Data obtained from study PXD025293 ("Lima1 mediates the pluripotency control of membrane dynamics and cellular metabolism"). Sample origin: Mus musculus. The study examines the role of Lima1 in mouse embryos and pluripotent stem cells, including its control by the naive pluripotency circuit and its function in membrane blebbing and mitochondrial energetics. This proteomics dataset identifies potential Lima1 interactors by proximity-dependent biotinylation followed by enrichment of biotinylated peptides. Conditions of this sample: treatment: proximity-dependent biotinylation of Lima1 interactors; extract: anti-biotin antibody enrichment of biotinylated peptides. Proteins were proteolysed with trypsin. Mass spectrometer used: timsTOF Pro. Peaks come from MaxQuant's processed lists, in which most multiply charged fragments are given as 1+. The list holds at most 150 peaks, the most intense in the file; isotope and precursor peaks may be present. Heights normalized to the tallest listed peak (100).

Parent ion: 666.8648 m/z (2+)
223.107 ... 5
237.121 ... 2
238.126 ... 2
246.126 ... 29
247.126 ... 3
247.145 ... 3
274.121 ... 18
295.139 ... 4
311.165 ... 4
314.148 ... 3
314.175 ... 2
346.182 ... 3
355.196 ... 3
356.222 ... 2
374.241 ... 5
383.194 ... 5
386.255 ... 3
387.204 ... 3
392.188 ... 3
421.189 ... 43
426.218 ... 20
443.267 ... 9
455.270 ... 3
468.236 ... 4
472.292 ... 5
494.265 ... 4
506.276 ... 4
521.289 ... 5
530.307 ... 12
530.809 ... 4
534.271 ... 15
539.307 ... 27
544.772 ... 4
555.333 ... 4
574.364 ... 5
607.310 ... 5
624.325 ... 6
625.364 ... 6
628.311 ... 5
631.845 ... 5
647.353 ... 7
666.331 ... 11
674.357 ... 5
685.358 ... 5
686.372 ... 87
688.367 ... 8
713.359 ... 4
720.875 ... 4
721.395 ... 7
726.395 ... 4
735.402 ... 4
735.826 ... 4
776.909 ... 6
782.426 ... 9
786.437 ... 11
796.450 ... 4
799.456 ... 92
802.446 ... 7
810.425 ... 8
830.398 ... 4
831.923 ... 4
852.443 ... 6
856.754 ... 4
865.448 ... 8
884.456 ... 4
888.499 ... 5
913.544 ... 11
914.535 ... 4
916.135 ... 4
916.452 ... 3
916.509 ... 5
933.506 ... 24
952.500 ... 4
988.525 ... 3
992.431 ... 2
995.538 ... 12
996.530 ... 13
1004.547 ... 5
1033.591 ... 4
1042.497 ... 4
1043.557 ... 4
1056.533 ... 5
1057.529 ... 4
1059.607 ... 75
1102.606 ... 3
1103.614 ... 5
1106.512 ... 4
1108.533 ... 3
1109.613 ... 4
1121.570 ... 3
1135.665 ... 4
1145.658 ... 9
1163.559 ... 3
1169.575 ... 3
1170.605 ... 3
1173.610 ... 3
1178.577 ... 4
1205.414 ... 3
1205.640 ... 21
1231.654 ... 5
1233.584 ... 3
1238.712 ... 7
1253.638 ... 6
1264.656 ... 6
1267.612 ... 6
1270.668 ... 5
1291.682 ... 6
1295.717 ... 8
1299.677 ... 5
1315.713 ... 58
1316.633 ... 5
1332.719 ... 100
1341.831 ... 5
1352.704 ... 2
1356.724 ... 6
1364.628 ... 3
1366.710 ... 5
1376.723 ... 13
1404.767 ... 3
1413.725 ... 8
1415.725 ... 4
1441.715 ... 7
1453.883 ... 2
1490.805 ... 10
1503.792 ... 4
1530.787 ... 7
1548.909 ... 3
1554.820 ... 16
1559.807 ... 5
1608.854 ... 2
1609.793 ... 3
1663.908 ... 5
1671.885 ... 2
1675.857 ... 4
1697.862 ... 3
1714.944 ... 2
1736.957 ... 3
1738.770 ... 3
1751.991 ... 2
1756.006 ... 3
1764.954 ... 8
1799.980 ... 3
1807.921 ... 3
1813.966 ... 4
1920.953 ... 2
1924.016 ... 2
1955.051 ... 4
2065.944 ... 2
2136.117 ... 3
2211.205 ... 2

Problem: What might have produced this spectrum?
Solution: C(cam)IFLLFINHR
Assignment confidence: confident, 99%

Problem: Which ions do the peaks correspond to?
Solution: 246.126 a2, 274.121 b2, 374.241 int IFL, 421.189 b3, 426.218 y3, 506.276 a4, 521.289 y4-H2O, 530.307 y8^2, 530.809 y8^2 iso1, 534.271 b4, 539.307 y4, 647.353 b5, 686.372 y5, 782.426 y6-NH3, 799.456 y6, 1059.607 y8, 1332.719 precursor

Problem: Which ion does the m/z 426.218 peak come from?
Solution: m/z 426.218 is due to y3, that is, the last 3 residues (NHR), charge 1+.